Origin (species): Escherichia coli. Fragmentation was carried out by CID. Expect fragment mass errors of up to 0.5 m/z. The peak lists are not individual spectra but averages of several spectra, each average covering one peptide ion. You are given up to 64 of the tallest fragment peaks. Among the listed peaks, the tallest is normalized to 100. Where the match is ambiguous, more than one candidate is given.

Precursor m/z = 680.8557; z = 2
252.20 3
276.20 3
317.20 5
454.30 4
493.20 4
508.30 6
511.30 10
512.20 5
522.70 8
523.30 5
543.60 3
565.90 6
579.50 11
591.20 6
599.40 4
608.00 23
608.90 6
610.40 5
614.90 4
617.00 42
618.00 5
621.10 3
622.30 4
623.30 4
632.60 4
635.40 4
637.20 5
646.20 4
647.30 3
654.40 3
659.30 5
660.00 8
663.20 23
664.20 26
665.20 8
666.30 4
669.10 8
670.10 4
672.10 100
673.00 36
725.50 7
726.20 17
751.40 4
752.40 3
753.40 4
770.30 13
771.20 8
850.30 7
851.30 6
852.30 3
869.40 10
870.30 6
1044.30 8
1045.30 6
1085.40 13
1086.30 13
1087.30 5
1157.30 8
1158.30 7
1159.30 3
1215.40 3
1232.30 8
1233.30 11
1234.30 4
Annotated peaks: y3 +LGK 317.20 | y5 +GH 511.30 | y6 +V 610.40 | y7 +C(+57.02) 770.30 | y8 +V 869.40 | y10 +SE 1085.40 | y11 +F 1232.30 | y11^2 617.00 | b2 +KF 276.20 | b5 +SEV 591.20 | b6 +C(+57.02) 751.40 | b7 +V 850.30 | b9 +GH 1044.30 | b10^2 +L 579.50 | y5-H2O 493.20 | y11-NH3 1215.40 | b11^2 or y11-H2O^2 608.00 | precursor-H2O^2 672.10 | y5 iso1 512.20 | y7 iso1 771.20 | y8 iso1 870.30 | b9 iso1 1045.30
Top hit: KFSEVC(+57.02)VGHLGK
Est. probability: 99%
Chemical formula: C60H97N17O17S
Backbone bonds with an ion: 8 of 11
Protein match: Respiratory nitrate reductase 1 alpha chain (narG, P09152)
Species: Escherichia coli